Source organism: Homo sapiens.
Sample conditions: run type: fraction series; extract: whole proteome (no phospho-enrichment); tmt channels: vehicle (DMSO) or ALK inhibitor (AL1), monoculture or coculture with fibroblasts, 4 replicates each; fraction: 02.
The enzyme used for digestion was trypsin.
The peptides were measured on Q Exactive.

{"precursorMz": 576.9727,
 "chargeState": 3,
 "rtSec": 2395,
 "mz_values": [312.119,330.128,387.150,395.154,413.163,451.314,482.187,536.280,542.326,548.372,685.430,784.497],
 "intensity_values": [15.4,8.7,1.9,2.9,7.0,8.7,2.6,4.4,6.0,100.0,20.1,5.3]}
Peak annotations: y1 +K[TMTpro] 451.314 | y2 +P 548.372 | y3 +H 685.430 | y4 +V 784.497 | y7^2 +GEL 542.326 | b3 +[Acetyl]-ATD 330.128 | b3-18 312.119 | b4-18 413.163
Likeliest peptide: [Acetyl]-ATDTSQGELVHPK[TMTpro]
Probability correct: 99%
Elemental formula: C68[13C]7H122N18[15N]2O26; Monoisotopic mass: 1727.9015 Da; Mass error: -3.0 ppm; Cleavages seen: 6 of 12; Protein: Heterochromatin protein 1-binding protein 3 (HP1BP3, Q5SSJ5); Location: 2-14; Neutral mass: 1727.896 Da